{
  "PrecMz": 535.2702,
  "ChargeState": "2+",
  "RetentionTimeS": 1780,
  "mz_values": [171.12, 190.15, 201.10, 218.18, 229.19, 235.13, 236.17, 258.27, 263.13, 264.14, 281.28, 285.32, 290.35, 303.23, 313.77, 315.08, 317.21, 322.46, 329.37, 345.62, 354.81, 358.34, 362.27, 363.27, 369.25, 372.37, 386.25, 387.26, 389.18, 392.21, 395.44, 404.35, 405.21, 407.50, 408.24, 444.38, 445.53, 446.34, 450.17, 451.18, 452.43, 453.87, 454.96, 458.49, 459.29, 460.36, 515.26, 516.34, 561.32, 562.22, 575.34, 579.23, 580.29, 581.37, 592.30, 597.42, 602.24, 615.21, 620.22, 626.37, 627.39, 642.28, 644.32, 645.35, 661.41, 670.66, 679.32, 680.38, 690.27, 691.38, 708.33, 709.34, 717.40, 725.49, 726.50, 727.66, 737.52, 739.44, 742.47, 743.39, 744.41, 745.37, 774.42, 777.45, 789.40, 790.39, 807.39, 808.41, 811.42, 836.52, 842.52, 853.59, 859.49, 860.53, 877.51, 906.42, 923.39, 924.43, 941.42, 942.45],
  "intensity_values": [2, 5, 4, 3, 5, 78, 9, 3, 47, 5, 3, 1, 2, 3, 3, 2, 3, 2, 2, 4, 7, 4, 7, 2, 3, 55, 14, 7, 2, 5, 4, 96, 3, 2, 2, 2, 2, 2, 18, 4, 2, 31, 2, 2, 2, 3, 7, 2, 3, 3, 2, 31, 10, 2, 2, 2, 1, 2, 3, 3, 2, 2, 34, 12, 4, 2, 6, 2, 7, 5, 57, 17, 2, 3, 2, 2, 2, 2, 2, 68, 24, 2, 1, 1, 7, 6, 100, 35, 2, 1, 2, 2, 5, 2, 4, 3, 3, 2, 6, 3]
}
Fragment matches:
303.23: y(2) +RK
450.17: y(3) +M[+15.9949]
579.23: y(4) +E
708.33: y(5) +E
807.39: y(6) +V
404.35: y(6)++
453.87: y(7)++ +V
263.13: b(2) +YV
362.27: b(3) +V
620.22: b(5) +EE
923.39: b(7) +M[+15.9949]R
561.32: y(4)-H2O
690.27: y(5)-H2O
789.40: y(6)-H2O
235.13: a(2)
363.27: b(3) 13C
451.18: y(3) 13C
580.29: y(4) 13C
709.34: y(5) 13C
808.41: y(6) 13C
924.43: b(7) 13C
Best hit: YVVEEM[+15.9949]RK 0.99
Error: -1.4 ppm
Matched intensity: 57%
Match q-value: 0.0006
Protein match: Phosphoglucosamine mutase (glmM, Q6MLS4)
Protein positions: 321-328
Neutral mass: 1068.526 Da
Residues the ladder does not order: none

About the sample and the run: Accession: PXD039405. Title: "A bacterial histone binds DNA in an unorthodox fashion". Cleavage enzyme: trypsin. Fragmented using CID. Fragments were measured at unit resolution, so match them within 0.5 m/z.